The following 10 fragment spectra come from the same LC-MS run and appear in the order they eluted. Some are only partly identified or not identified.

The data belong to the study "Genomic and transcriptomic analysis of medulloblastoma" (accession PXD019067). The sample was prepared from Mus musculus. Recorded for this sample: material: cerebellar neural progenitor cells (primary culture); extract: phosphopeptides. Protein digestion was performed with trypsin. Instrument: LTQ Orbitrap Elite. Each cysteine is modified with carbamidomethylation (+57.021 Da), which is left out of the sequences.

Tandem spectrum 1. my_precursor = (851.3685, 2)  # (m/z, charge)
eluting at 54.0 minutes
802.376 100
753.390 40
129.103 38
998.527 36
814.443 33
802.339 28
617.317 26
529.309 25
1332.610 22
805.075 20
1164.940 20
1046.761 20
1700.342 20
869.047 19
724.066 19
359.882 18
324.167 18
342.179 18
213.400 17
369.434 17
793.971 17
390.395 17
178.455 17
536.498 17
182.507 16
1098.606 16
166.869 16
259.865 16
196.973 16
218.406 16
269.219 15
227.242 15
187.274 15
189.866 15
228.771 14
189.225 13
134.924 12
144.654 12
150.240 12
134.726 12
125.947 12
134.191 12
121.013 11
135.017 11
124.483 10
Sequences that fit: {"SGKS[+79.9663]PS[+79.9663]PSPTSPGSLR": 0.75, "S[+79.9663]GKSPS[+79.9663]PSPTSPGSLR": 0.15}
The doubt is over which residue is modified.
Source protein: Serine/threonine-protein kinase DCLK1 (Dclk1, Q9JLM8) | Protein's organism: Mus musculus
Interpreted peaks under the best match: 529.309 y5, 814.443 y8, 998.527 y10, 342.179 b4-H3PO4, 802.376 precursor-H3PO4++

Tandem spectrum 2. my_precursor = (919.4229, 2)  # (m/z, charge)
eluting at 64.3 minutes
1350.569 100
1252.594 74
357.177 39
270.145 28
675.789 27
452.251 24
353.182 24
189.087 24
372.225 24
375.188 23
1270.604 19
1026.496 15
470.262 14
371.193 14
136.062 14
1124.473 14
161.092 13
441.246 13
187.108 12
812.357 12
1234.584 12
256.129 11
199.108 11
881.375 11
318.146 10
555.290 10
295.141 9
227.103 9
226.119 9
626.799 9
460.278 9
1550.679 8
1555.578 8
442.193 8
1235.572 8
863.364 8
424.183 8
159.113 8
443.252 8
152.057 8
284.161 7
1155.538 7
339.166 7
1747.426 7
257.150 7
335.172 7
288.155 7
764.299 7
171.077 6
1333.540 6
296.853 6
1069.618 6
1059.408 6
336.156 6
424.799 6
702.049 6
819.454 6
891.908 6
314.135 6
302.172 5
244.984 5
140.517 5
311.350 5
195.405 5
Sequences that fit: {"TSVSLPESQQQNS[+79.9663]PQK": 0.99}
Elemental formula: C72H121N22O32P | Intensity explained: 62% | Source protein: Probable JmjC domain-containing histone demethylation protein 2C (Jmjd1c, Q69ZK6) | Protein's organism: Mus musculus
Interpreted peaks: 372.225 y3, 1124.473 y9, 1350.569 y11, 675.789 y11++, 1550.679 y13, 189.087 b2, 288.155 b3, 375.188 b4, 441.246 y4-H3PO4, 555.290 y5-H3PO4, 764.299 y6-NH3, 1026.496 y9-H3PO4, 1155.538 y10-H3PO4, 1252.594 y11-H3PO4, 1333.540 y11-NH3, 626.799 y11-H3PO4++, 171.077 b2-H2O, 270.145 b3-H2O, 357.177 b4-H2O, 470.262 b5-H2O, 161.092 a2, 159.113 internal-SV-CO, 187.108 internal-SV, 199.108 internal-PE-CO, 226.119 internal-PQ, 227.103 internal-PE, 314.135 internal-PES, 442.193 internal-PESQ

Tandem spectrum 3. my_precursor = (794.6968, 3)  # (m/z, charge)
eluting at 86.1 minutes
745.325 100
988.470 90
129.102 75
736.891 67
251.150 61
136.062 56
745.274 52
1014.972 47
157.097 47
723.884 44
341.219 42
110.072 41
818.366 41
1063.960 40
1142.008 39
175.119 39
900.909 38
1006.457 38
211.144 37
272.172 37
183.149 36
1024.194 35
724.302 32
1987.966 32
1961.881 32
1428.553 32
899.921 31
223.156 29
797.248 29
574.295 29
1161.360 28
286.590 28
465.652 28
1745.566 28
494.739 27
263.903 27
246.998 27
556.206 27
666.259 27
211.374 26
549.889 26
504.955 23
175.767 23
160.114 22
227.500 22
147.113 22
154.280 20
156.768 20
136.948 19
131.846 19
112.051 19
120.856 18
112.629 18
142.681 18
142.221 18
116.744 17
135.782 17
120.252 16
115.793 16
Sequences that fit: {"VGVDLDES[+79.9663]LKEEPSSQQEANK": 0.90}
Elemental formula: C95H157N26O43P | Intensity explained: 23% | Source protein: Sodium/hydrogen exchanger 9 (Slc9a9, Q8BZ00) | Protein's organism: Mus musculus
Interpreted peaks: 147.113 y1, 988.470 y9, 494.739 y9++, 1006.457 y17++, 1063.960 y18++, 1142.008 y20++, 157.097 b2, 900.909 y16-H3PO4++, 1014.972 y18-H3PO4++, 129.102 a2

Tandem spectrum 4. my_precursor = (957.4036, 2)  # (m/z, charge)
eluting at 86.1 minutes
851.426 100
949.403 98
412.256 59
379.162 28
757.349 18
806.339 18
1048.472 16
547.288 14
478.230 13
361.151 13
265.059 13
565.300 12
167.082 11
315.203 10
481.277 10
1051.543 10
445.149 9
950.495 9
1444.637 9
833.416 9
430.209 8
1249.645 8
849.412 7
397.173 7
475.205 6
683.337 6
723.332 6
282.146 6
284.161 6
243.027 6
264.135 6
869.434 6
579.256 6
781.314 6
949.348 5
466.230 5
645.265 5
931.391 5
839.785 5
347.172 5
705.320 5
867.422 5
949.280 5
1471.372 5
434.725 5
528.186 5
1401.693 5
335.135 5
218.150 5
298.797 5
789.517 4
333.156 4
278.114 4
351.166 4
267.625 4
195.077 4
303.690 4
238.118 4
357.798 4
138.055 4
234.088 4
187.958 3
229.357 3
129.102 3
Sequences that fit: {"SSQPS[+79.9663]PTTVPASDS[+79.9663]PPAK": 0.99}
Elemental formula: C74H122N20O35P2 | Intensity explained: 59% | Source protein: MAP7 domain-containing protein 1 (Map7d1, A2AJI0) | Protein's organism: Mus musculus
Interpreted peaks: 218.150 y2, 315.203 y3, 412.256 y4, 579.256 y5, 781.314 y7, 949.403 y9, 475.205 y9++, 1048.472 y10, 806.339 y15++, 129.102 y1-H2O, 481.277 y5-H3PO4, 683.337 y7-H3PO4, 851.426 y9-H3PO4, 931.391 y9-H2O, 950.495 y10-H3PO4, 1051.543 y11-H3PO4, 1249.645 y13-H3PO4, 757.349 y15-H3PO4++, 867.422 b9-H3PO4, 265.059 internal-PS[+79.9663]

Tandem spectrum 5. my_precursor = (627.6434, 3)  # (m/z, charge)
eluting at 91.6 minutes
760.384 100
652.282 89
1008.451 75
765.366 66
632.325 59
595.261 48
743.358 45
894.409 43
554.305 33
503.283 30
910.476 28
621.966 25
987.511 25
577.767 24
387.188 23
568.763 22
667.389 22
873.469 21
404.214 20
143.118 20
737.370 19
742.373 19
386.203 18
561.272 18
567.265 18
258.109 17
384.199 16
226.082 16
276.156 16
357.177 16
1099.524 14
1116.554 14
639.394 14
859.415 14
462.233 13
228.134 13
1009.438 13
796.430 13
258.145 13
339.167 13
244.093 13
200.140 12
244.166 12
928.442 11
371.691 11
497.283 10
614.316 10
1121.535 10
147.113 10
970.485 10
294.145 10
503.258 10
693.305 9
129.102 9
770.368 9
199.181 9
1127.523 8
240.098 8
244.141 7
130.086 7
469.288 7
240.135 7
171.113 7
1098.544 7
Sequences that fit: {"RSS[+79.9663]AIGIENIQEVQEK": 0.90, "RS[+79.9663]SAIGIENIQEVQEK": 0.05}
The doubt is over which residue is modified.
Elemental formula: C75H130N23O31P | Intensity explained: 86% | Source protein: Rap1 GTPase-activating protein 1 (Rap1gap, A2ALS5) | Protein's organism: Mus musculus
Interpreted peaks under the best match: 147.113 y1, 276.156 y2, 404.214 y3, 503.283 y4, 632.325 y5, 760.384 y6, 873.469 y7, 987.511 y8, 1116.554 y9, 244.141 b2, 595.261 b5, 652.282 b6, 765.366 b7, 894.409 b8, 1008.451 b9, 1121.535 b10, 561.272 b10++, 129.102 y1-H2O, 130.086 y1-NH3, 258.145 y2-H2O, 386.203 y3-H2O, 387.188 y3-NH3, 614.316 y5-H2O, 742.373 y6-H2O, 743.358 y6-NH3, 371.691 y6-H2O++, 970.485 y8-NH3, 1098.544 y9-H2O, 1099.524 y9-NH3, 384.199 b4-H3PO4, 497.283 b5-H3PO4, 554.305 b6-H3PO4, 667.389 b7-H3PO4, 796.430 b8-H3PO4, 910.476 b9-H3PO4, 567.265 a5, 737.370 a7, 621.966 precursor-NH3+++, 143.118 internal-IG-CO, 171.113 internal-IG, 200.140 internal-NI-CO, 226.082 internal-EN-H2O, 228.134 internal-NI, 240.098 internal-QE-H2O, 244.093 internal-EN, 258.109 internal-QE, 339.167 internal-IEN-H2O, 357.177 internal-IEN

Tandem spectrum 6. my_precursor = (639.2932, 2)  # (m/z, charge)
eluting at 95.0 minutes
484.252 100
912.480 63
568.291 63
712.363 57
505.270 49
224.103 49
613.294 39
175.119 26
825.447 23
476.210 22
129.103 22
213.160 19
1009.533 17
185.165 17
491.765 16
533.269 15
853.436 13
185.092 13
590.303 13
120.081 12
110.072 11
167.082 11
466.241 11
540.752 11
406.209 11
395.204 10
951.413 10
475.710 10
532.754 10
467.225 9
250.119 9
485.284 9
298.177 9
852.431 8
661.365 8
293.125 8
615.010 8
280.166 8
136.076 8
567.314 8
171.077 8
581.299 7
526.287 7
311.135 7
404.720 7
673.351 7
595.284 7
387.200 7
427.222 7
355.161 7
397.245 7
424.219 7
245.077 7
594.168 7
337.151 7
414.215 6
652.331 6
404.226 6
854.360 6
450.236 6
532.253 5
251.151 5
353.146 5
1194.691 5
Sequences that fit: {"ST[+79.9663]PSLVEPPDR": 0.55, "S[+79.9663]TPSLVEPPDR": 0.45}
The doubt is over which residue is modified.
Source protein: A-kinase anchor protein 6 (Akap6, Q2VEB4) | Protein's organism: Mus musculus
Interpreted peaks under the best match: 175.119 y1, 387.200 y3, 484.252 y4, 613.294 y5, 712.363 y6, 825.447 y7, 912.480 y8, 1009.533 y9, 505.270 y9++, 466.241 y4-H2O, 467.225 y4-NH3, 595.284 y5-H2O, 404.226 y7-H2O++, 171.077 b2-H3PO4, 355.161 b4-H3PO4, 567.314 b6-H3PO4, 590.303 precursor-H3PO4++, 167.082 internal-PS-H2O, 185.092 internal-PS, 185.165 internal-LV-CO, 213.160 internal-LV, 280.166 internal-PSL-H2O, 298.177 internal-PSL, 397.245 internal-PSLV, 526.287 internal-PSLVE

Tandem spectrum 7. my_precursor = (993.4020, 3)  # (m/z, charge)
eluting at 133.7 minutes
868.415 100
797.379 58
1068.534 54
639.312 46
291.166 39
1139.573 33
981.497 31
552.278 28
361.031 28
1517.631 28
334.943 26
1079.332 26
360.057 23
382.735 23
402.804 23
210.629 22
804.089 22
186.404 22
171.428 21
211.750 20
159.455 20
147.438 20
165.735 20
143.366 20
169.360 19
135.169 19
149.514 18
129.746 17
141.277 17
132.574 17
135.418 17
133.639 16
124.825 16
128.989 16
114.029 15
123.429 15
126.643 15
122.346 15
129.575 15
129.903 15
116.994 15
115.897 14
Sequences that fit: {"DSQDTS[+79.9663]AEQSDHDDEVASLASASGGFGSK": 0.30, "DS[+79.9663]QDTSAEQSDHDDEVASLASASGGFGSK": 0.25, "DSQDT[+79.9663]SAEQSDHDDEVASLASASGGFGSK": 0.20, "DSQDTSAEQS[+79.9663]DHDDEVASLASASGGFGSK": 0.15}
The doubt is over which residue is modified.
Source protein: Enhancer of mRNA-decapping protein 4 (Edc4, Q3UJB9) | Protein's organism: Mus musculus
Interpreted peaks under the best match: 291.166 y3, 552.278 y6, 639.312 y7, 797.379 y9, 868.415 y10, 981.497 y11, 1068.534 y12, 1139.573 y13

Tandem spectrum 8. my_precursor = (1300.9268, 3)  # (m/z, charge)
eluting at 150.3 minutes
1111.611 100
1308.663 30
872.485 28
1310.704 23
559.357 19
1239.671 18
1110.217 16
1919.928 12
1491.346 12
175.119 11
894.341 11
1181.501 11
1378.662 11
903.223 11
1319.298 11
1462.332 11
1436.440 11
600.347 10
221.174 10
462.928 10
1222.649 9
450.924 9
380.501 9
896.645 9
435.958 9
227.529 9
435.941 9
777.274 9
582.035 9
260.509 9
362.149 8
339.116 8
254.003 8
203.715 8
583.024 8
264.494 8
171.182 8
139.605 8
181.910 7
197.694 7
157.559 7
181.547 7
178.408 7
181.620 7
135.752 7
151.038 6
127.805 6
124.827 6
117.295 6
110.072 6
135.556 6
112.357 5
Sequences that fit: {"SCGTS[+79.9663]PPQDSSTPGPSSASHLCQLAAQPAAPTDSIALR": 0.30, "S[+79.9663]CGTSPPQDSSTPGPSSASHLCQLAAQPAAPTDSIALR": 0.10, "SCGTSPPQDSST[+79.9663]PGPSSASHLCQLAAQPAAPTDSIALR": 0.05, "SCGTSPPQDS[+79.9663]STPGPSSASHLCQLAAQPAAPTDSIALR": 0.05}
The doubt is over which residue is modified.
Interpreted peaks under the best match: 175.119 y1, 559.357 y5, 872.485 y8, 1111.611 y11, 1239.671 y12, 1310.704 y13, 1308.663 y26++, 1222.649 y12-NH3, 110.072 imm(H)

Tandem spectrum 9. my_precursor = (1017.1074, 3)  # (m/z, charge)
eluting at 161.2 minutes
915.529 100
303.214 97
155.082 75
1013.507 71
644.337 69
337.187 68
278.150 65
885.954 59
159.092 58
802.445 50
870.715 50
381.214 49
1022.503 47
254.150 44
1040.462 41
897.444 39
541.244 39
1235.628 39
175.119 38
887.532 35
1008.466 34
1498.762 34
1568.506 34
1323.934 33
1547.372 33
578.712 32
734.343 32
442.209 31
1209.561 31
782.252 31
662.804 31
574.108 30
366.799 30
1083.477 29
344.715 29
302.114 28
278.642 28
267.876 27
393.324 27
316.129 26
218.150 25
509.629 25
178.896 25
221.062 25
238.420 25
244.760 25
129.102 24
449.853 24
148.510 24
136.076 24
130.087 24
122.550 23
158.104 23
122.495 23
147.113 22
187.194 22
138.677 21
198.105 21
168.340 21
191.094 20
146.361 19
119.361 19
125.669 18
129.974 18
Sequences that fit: {"WDSY[+79.9663]ENMSADGEVLHTQGPVDGSLYAK": 0.70, "WDS[+79.9663]YENMSADGEVLHTQGPVDGSLYAK": 0.20}
The doubt is over which residue is modified.
Source protein: Tensin-3 (Tns3, Q5SSZ5) | Protein's organism: Mus musculus
Interpreted peaks under the best match: 147.113 y1, 218.150 y2, 381.214 y3, 1235.628 y12, 885.954 y17++, 1022.503 y20++, 1209.561 y23++, 302.114 b2, 129.102 y1-H2O, 130.087 y1-NH3, 1013.507 y20-H2O++, 254.150 internal-GPV, 136.076 imm(Y), 159.092 imm(W)

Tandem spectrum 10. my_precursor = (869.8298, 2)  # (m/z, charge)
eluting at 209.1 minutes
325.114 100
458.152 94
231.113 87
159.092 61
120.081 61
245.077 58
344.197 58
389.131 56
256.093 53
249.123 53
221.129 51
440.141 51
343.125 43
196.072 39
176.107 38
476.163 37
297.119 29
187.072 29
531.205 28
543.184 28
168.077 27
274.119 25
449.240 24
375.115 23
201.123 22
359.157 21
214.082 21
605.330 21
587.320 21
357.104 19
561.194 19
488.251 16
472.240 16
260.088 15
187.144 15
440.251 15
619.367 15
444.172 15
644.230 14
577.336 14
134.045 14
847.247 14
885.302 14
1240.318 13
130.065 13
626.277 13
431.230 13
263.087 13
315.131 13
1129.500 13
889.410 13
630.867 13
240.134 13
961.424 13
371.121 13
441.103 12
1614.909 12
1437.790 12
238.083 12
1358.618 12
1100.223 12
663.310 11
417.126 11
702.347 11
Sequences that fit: {"FTLSGVDGDSWSS[+79.9663]GED": 0.80, "FTLSGVDGDSWS[+79.9663]SGED": 0.15}
The doubt is over which residue is modified.
Source protein: Nestin (Nes, Q6P5H2) | Protein's organism: Mus musculus
Interpreted peaks under the best match: 134.045 y1, 263.087 y2, 847.247 y7, 249.123 b2, 449.240 b4, 605.330 b6, 245.077 y2-H2O, 389.131 y4-H3PO4, 476.163 y5-H3PO4, 231.113 b2-H2O, 344.197 b3-H2O, 431.230 b4-H2O, 488.251 b5-H2O, 587.320 b6-H2O, 702.347 b7-H2O, 961.424 b10-H2O, 221.129 a2, 577.336 a6, 260.088 internal-GDS, 359.157 internal-SGVD, 375.115 internal-DGDS, 441.103 internal-SS[+79.9663]GE, 120.081 imm(F), 159.092 imm(W)